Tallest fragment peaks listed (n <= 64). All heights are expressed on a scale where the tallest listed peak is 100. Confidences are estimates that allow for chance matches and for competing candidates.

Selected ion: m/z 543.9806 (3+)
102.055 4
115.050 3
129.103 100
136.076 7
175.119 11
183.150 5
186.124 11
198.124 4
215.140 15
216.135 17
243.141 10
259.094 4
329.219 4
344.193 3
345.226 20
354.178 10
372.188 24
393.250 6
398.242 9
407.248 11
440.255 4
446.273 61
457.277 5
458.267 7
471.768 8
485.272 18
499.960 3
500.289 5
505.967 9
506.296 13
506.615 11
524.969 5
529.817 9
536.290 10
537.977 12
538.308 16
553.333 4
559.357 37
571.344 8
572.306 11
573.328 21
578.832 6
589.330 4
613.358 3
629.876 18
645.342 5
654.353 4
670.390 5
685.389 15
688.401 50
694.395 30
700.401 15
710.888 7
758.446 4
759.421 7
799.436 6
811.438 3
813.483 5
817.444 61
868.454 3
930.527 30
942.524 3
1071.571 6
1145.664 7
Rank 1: GGKEISKLEEITGLR
ID confidence: 0.99
Modified residues: none; Cleavages seen: 13 of 14; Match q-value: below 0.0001; Source protein: Hypothetical nucleotide binding protein (MMP0281, Q6M0I9)
Peak assignments: 175.12 y1; 345.23 y3; 446.27 y4; 559.36 y5; 688.40 y6; 817.44 y7; 930.53 y8; 529.82 y9++; 1145.66 y10; 573.33 y10++; 629.88 y11++; 694.40 y12++; 758.45 y13++; 505.97 y13+++; 524.97 y14+++; 115.05 b2; 372.19 b4; 485.27 b5; 572.31 b6; 700.40 b7; 813.48 b8; 407.25 b8++; 942.52 b9; 471.77 b9++; 1071.57 b10; 536.29 b10++; 670.39 y6-H2O; 799.44 y7-H2O; 685.39 y12-H2O++; 354.18 b4-H2O; 398.24 b8-H2O++; 344.19 a4; 457.28 a5; 537.98 precursor-H2O+++; 538.31 precursor-NH3+++; 186.12 int(GK); 198.12 int(SK-H2O); 215.14 int(IT); 216.14 int(SK); 259.09 int(EE); 329.22 int(ISK); 102.06 immonium E

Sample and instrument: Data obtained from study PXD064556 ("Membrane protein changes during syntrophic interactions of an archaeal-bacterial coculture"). The study covers Nitratidesulfovibrio vulgaris str. Hildenborough and Methanococcus maripaludis S2. The sample: treatment: monoculture; material: whole cells; medium: CCMA medium, anaerobic, 37 °C; time: stationary phase. Digest: trypsin. Mass spectrometer: Orbitrap Exploris 480. Fragmentation method: HCD.